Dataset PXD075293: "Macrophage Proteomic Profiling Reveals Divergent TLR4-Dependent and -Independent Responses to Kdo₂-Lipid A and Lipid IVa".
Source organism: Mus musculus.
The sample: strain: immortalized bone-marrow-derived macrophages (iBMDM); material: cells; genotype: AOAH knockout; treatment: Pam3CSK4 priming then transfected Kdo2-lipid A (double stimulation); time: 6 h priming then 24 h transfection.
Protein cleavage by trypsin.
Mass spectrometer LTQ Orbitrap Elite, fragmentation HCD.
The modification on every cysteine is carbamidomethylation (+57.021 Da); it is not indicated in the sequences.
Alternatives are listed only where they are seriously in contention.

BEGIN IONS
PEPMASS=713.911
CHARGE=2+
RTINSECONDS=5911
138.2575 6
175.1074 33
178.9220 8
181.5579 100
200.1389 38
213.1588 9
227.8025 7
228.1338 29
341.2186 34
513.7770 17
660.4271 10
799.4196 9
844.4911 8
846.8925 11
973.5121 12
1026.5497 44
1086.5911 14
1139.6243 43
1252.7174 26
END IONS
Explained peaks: 1026.5497 (b9), 1139.6243 (b10), 200.1389 (a2), 341.2186 (b3), 175.1074 (y2), 228.1338 (b2), 1252.7174 (b11), 513.7770 (b9(2+)), 1086.5911 (y10), 973.5121 (y9), 213.1588 (int. LV), 844.4911 (y8)
Proposed sequence: NIILEEGKEILVG
How sure: 99%
Modifications: none
Elemental formula: C64H111N15O21
Theoretical neutral mass: 1425.8079 Da
Explained intensity: 67%
Cleavages seen: 7 of 12
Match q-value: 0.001
From protein: Cofilin-1 (Cfl1, P18760)
Taxon: Mus musculus
Neutral mass: 1425.807 Da
Specificity: one end was not made by the enzyme
Order not shown by the fragments: N1-I2, E6-E9, V12-G13